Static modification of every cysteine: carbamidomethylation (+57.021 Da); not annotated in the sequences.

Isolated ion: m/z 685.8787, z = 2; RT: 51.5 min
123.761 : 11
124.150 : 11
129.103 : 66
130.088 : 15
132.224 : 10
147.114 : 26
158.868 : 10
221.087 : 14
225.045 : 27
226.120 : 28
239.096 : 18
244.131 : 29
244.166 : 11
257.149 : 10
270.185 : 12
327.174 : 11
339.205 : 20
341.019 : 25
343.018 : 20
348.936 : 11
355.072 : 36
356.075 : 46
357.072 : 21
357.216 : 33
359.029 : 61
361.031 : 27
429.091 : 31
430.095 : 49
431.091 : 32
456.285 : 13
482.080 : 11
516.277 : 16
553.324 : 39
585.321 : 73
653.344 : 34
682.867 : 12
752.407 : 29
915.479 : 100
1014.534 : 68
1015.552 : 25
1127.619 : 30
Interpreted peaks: 129.103 [y1-H2O+] | 130.088 [y1-NH3+] | 147.114 [y1+] | 226.120 [b2-H2O+] | 244.131 [b2+] | 244.166 [y2+] | 327.174 [y6++] | 339.205 [b3-H2O+] | 357.216 [b3+] | 456.285 [b4+] | 516.277 [y5+] | 653.344 [y6+] | 752.407 [y7+] | 915.479 [y8+] | 1014.534 [y9+] | 1127.619 [y10+]
Proposed peptide: DKLVYVHTNGPK
Match probability: 0.99
Modifications: none | Share of listed intensity explained: 45% | Cleavages seen: 8 of 11 | Source protein: ATP-dependent RNA helicase DHX30 (DHX30, Q7L2E3) | Location: 72-83 | Protein's organism: Homo sapiens | Order not shown by the fragments: D1-K2, T8-G10

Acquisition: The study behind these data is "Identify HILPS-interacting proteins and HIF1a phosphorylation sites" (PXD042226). The sample was sourced from Homo sapiens. Recorded for this sample: material: RNA pull-down eluate; treatment: bait: biotinylated sense HILPS RNA. The protein sample was treated with trypsin for digestion. Mass spectrometer Q Exactive, fragmentation HCD.